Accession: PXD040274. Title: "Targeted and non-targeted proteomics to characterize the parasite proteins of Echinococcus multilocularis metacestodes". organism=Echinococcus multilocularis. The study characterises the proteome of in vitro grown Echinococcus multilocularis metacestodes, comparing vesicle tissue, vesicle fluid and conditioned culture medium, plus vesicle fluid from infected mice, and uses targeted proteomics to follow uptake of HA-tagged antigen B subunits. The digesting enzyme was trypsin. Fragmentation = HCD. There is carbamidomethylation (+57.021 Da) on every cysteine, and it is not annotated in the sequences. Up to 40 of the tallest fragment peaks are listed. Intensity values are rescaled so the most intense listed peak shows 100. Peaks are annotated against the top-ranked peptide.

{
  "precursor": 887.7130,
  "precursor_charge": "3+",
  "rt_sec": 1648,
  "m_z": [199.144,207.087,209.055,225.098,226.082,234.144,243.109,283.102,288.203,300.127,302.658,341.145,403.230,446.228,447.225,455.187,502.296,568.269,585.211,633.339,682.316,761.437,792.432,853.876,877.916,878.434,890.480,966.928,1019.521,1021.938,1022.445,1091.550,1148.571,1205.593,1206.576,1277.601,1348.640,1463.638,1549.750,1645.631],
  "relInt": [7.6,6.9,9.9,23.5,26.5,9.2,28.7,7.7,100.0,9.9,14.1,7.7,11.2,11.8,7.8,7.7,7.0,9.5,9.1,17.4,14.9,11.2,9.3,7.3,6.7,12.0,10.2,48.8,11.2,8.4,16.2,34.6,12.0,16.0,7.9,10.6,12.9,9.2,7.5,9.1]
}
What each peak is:
- 288.203: y2
- 403.230: y3
- 502.296: y4
- 633.339: y5
- 761.437: y6
- 890.480: y7
- 1019.521: y8
- 1148.571: y9
- 1277.601: y10
- 1348.640: y11
- 853.876: y14 2+
- 966.928: y16 2+
- 243.109: b2
- 300.127: b3
- 1022.445: y17-NH3 2+
- 225.098: b2-H2O
- 226.082: b2-NH3
- 283.102: b3-NH3
- 341.145: int(DQP)
- 585.211: int(PENED)
First choice: NQGEGDQPENEDAEEEEKMVDLR
Probability correct: 99%
Could also be: none close
Mods: none | Theoretical neutral mass: 2660.1144 Da | Explained intensity: 64% | Bonds covered: 14 of 22 | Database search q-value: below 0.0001 | Source protein: Heterogeneous nuclear ribonucleoprotein k (EmuJ_000316300, A0A068Y224) | Protein positions: 118-140 | Observed mass: 2660.117 Da